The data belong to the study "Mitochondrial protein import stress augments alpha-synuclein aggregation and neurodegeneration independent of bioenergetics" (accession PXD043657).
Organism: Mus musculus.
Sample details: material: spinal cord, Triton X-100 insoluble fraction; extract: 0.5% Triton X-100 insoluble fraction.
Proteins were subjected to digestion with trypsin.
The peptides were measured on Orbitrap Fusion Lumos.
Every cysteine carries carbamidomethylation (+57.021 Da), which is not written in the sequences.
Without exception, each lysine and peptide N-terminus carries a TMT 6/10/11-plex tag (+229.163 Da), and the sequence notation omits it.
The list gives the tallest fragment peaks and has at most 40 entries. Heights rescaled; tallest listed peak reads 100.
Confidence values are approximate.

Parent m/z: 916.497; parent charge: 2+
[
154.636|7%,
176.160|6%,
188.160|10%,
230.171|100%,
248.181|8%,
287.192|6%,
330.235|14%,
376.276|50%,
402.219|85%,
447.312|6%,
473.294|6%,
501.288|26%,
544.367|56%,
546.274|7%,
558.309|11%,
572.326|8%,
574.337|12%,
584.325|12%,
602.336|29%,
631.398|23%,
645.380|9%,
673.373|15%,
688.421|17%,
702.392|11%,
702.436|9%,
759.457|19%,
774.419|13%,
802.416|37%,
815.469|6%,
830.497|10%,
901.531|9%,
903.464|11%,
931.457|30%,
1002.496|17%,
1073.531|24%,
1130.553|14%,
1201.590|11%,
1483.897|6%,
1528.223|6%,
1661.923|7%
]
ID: GDVTAEEAAGASPAK - 0.99
Modified residues: only the fixed ones
Chemical formula: C72[13C]8H132N18[15N]2O28
Backbone bonds with an ion: 14 of 14
Protein match: MARCKS-related protein (Marcksl1, P28667)
Residues: 11-25
Species: Mus musculus
Observed mass: 1830.979 Da
Peak assignments: y(1) (376.276) | y(2) (447.312) | y(3) (544.367) | y(4) (631.398) | y(5) (702.436) | y(6) (759.457) | y(7) (830.497) | y(8) (901.531) | b(1) (287.192) | b(2) (402.219) | b(3) (501.288) | b(4) (602.336) | b(5) (673.373) | b(6) (802.416) | b(7) (931.457) | b(8) (1002.496) | b(9) (1073.531) | b(10) (1130.553) | b(11) (1201.590) | b(4)-H2O (584.325) | a(3) (473.294) | a(4) (574.337) | a(5) (645.380) | a(6) (774.419) | a(7) (903.464) | tag ion (230.171)